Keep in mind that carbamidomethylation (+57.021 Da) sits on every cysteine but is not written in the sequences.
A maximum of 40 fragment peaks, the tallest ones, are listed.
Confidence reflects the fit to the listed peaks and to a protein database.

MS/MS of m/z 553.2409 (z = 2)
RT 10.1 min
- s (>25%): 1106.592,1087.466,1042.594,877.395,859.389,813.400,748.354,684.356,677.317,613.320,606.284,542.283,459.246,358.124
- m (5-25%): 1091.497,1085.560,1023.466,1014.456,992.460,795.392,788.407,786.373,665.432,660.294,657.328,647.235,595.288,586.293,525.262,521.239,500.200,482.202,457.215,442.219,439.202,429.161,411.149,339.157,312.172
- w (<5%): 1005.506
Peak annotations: 358.124 -> b3 | 411.149 -> b4-H2O | 429.161 -> b4 | 439.202 -> y7++ | 442.219 -> y3-NH3 | 459.246 -> y3 | 500.200 -> b5 | 521.239 -> parent-CH4SO++ | 542.283 -> y4-CH4SO | 606.284 -> y4 | 613.320 -> y5-CH4SO | 647.235 -> b6 | 660.294 -> y5-NH3 | 677.317 -> y5 | 684.356 -> y6-CH4SO | 748.354 -> y6 | 813.400 -> y7-CH4SO | 859.389 -> y7-H2O | 877.395 -> y7
Sequences that fit:
  [Formyl]-EAEAAM[Oxidation]FHR [85%]
Calculated monoisotopic mass: 1104.4658 Da; Precursor mass error: +1.3 ppm; Share of listed intensity explained: 67%; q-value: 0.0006; Organism: Mus musculus; Neutral mass: 1104.467 Da; Stretches of unproven order: E1-A2, F7-R9

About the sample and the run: The sample was sourced from Mus musculus. Camk2a+ excitatory neurons in mice were labelled in vivo with a cell-type-specific BONCAT tool (mutant PheRS expressed under Camk2a-Cre), brain regions were dissected, and labelled nascent proteins were enriched and analysed by LC-MS. These runs compare cortex from a BONCAT transgenic mouse with a wild-type background control to identify labelled neuronal proteins. Experimental condition: extract: BONCAT-labelled protein enrichment (DBCO beads). Proteolysis was carried out with trypsin. Acquisition was done on timsTOF Pro.